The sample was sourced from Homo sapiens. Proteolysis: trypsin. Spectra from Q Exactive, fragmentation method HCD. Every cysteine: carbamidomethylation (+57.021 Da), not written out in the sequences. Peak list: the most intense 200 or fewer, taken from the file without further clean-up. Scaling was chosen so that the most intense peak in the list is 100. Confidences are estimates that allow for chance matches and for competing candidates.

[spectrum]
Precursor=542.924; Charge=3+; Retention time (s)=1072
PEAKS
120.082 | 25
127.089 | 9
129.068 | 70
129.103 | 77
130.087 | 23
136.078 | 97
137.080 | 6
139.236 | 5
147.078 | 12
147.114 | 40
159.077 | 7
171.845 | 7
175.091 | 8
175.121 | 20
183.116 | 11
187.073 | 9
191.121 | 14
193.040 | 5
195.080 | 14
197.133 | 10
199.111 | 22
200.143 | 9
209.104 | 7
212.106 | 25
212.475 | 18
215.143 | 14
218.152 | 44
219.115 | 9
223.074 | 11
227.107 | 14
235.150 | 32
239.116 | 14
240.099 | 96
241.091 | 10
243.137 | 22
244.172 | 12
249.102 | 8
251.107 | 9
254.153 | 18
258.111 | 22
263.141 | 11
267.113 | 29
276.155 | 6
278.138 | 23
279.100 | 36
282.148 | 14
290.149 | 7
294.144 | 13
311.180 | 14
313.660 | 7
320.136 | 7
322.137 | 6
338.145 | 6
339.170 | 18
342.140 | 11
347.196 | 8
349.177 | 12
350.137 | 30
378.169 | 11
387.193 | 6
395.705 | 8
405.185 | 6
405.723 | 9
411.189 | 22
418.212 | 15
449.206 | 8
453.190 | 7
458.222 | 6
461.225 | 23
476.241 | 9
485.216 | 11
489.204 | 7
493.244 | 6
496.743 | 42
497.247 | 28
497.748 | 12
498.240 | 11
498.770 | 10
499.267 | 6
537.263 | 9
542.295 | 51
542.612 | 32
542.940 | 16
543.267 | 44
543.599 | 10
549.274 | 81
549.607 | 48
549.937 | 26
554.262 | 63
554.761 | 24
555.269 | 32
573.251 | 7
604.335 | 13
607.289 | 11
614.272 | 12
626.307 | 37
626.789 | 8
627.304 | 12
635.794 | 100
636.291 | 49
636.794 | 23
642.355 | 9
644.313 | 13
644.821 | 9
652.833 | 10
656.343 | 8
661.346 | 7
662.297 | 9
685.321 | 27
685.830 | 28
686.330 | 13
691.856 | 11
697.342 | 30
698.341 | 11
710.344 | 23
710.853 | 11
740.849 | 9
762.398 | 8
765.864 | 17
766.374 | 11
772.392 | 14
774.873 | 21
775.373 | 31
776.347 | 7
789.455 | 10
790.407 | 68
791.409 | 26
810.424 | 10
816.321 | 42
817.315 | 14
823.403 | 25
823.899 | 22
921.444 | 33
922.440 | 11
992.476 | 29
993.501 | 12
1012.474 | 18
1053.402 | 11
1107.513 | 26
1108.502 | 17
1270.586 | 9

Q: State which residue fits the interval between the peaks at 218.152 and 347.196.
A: The gap equals 129.044 and corresponds to glutamate (E), which has a residue mass of 129.043.

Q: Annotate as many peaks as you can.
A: y1 +K 147.114; y2 +A 218.152; y3 +E 347.196; y4 +E 476.241; y5 +K 604.335; y7 +GE 790.407; y7²⁺ 395.705; y8 +M 921.444; y8²⁺ 461.225; y9 +A 992.476; y9²⁺ 496.743; y10 +D 1107.513; y10²⁺ 554.262; y11 +Y 1270.586; y11²⁺ 635.794; y12²⁺ +V 685.321; b2 +EQ 258.111; y1-H2O 129.103; y1-NH3 130.087; y2-H2O 200.143; y4-H2O 458.222; y7-H2O 772.392; y7-NH3²⁺ 387.193; y11-H2O²⁺ 626.789; y13-NH3²⁺ 740.849; b2-H2O 240.099; b3-H2O 339.170; internal-YDA 350.137; internal-VYD 378.169; internal-VYDA 449.206; imm. Y 136.078; imm. Y+i 137.080; y9²⁺+i 497.247; y9²⁺+2i 497.748; y10²⁺+i 554.761; y11²⁺+i 636.291; y11²⁺+2i 636.794; y7+i 791.409; y8+i 922.440

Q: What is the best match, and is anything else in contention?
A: EQVYDAMGEKEEAK - 0.99